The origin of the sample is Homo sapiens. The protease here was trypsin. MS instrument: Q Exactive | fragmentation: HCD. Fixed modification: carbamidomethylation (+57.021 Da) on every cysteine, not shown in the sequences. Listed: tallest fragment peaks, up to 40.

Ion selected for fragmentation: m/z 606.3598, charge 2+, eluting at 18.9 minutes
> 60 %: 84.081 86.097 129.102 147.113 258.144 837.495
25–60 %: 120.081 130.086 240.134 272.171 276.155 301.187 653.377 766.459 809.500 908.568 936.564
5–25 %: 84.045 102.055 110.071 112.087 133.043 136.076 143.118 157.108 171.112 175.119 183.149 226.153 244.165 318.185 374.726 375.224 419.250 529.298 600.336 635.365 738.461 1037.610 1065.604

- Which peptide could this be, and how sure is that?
  RPINATLAVEK, secure

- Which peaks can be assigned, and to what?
  147.113 → y1+
276.155 → y2+
375.224 → y3+
653.377 → b6+
766.459 → b7+
837.495 → b8+
419.250 → b8++
936.564 → b9+
1065.604 → b10+
129.102 → y1-H2O+
130.086 → y1-NH3+
258.144 → y2-H2O+
1037.610 → y10-H2O+
635.365 → b6-H2O+
318.185 → b6-H2O++
374.726 → b7-H2O++
738.461 → a7+
809.500 → a8+
908.568 → a9+
143.118 → AV-CO internal
171.112 → AV internal
84.045 → Imm-E-H2O
84.081 → Imm-K-NH3
86.097 → Imm-L/I
102.055 → Imm-E
112.087 → Imm-R-NH3

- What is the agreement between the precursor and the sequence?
  +1.4 ppm, based on a calculated m/z of 606.3590.

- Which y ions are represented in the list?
  y1, y2 and y3.

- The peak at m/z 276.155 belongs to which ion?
  Assignment for m/z 276.155: y2+, i.e. the last 2 residues (EK), charge 1+.